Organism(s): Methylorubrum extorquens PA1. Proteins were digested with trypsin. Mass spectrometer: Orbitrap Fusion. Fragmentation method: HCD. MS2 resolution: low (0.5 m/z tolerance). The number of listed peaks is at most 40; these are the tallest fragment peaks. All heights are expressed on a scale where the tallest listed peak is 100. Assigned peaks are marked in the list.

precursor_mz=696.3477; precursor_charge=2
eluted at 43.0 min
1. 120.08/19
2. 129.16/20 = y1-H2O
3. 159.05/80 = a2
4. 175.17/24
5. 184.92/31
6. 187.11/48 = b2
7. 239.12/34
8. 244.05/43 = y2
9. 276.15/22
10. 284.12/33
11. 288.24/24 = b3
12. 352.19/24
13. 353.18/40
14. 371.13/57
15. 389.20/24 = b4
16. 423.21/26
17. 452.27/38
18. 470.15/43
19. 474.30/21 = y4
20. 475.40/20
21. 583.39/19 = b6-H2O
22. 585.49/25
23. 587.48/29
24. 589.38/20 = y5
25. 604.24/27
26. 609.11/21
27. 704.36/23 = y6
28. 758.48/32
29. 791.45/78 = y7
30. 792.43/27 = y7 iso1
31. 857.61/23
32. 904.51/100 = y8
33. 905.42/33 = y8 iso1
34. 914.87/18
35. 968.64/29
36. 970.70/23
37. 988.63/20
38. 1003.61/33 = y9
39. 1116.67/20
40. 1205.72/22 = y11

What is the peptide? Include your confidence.
SVTTVLSDDTEPK
Reliability: 99%
Lower-ranked matches: -

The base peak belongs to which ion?
mz=904.51; ion=y8; description=the last 8 residues (LSDDTEPK), charge 1+

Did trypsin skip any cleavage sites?
There are none.

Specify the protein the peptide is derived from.
Binding-protein-dependent transport systems inner membrane component (Mchl_0379, B7KZ43), residues 2 to 14.

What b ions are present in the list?
b2, b3 and b4.